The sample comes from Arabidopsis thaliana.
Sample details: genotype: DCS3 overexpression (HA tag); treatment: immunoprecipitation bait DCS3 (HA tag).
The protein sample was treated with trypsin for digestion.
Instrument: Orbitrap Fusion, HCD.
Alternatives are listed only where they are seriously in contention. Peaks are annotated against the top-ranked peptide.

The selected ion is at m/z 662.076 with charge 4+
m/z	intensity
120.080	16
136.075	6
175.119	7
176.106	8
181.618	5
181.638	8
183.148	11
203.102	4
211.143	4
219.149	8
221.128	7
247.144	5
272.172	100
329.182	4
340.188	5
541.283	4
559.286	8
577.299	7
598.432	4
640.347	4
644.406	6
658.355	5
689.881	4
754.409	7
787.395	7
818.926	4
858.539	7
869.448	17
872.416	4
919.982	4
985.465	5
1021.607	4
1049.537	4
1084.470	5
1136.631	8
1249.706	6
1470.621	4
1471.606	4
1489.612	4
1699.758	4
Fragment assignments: 175.119: y1+ +R; 272.172: y2+ +P; 787.395: y7+; 1049.537: y9+ +YV; 985.465: y16++; 247.144: b2+ +VF; 577.299: b6+; 869.448: y8-NH3+; 559.286: b6-H2O+; 658.355: b7-H2O+; 219.149: a2+; 183.148: int. PI-CO; 203.102: int. TT; 211.143: int. PI; 329.182: int. TAGV; 340.188: int. PIE; 120.080: imm(F); 136.075: imm(Y)
Proposed peptides:
* VFTTAGVPIEWEEHYVGTEIDPR, 90%
Mods: none | Theoretical neutral mass: 2644.2809 Da | Intensity explained: 66% | Cleavages seen: 7 of 22 | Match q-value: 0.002 | Measured neutral mass: 2644.275 Da | Order taken from the database: V1-F2, T3-G6, P8-H14, Y15-V16, G17-D21